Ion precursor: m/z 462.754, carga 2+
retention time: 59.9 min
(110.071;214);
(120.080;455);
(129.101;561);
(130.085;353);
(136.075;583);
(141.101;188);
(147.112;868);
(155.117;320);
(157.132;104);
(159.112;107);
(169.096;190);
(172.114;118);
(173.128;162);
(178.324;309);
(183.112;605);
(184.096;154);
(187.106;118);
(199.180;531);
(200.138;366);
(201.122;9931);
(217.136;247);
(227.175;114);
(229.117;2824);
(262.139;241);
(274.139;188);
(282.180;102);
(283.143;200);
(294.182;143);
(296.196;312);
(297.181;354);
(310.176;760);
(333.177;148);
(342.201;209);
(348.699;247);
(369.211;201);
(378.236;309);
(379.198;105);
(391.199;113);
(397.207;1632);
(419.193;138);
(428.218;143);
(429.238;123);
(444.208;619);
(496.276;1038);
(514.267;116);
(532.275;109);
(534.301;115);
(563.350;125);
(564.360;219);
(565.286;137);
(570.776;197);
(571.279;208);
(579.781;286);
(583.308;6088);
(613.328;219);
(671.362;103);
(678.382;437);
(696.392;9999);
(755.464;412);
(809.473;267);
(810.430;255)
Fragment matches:
ion	m/z
y1 +K	147.11
y2 +Y	310.18
y3 +S	397.21
y4 +V	496.28
y5 +S	583.31
y6 +L	696.39
y6^2	348.70
y7 +L	809.47
b2 +N[+0.9840]L	229.12
b3 +L	342.20
b4 +S	429.24
y1-H2O	129.10
y1-NH3	130.09
y3-H2O	379.20
y6-H2O	678.38
a2	201.12
int. SV-CO	159.11
int. SV-H2O	169.10
int. SV	187.11
int. LL-CO	199.18
int. LL	227.18
int. SVS	274.14
imm(Y)	136.08
Candidate sequences:
1. N[+0.9840]LLSVSYK (confidence 99%)
Formula: C42H69N9O14; Share of listed intensity explained: 81%; Bond coverage: 7 of 7; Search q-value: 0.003; Neutral mass: 923.493 Da; Order not fixed by the main ion series: none

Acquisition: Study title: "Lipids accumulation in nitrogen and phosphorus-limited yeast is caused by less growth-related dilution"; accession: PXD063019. Organisms in this study: Yarrowia lipolytica and Rhodotorula toruloides. Sample details: strain: IFO0880; material: cells; method: label-free data-dependent acquisition, Orbitrap Fusion Lumos. Proteolysis was carried out with trypsin. The fragments were produced by HCD.